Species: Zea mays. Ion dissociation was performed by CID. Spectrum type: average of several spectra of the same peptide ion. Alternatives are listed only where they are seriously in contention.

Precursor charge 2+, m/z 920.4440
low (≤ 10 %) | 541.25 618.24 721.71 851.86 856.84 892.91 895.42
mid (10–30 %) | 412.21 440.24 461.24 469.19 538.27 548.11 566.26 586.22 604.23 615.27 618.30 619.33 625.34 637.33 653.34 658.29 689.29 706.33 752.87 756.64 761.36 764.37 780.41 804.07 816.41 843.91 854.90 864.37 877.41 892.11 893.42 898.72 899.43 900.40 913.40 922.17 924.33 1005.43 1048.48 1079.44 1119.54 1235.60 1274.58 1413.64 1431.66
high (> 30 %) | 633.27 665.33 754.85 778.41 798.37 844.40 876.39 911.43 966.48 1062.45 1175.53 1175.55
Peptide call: MLSPHVLGEDHYNTAR
Est. probability: 99%
PTMs: none
Molecular formula: C79H122N24O25S
Theoretical neutral mass: 1838.8734 Da
Intensity explained: 49%
Organism: Zea mays
Order not fixed by the main ion series: H11-Y12, N13-R16
Matched peaks: y4 = 461.24, a5 = 538.27, b5 = 566.26, a6 = 637.33, b6 = 665.33, y12(2+) = 706.33, y13(2+) = 754.85, y6 = 761.36, b7 = 778.41, y14(2+) = 798.37, y15(2+) = 854.90, y7 = 876.39, y7 isotope = 877.41, precursor-H2O(2+) = 911.43, y8 = 1005.43, y9 = 1062.45, y10 = 1175.55, y11 = 1274.58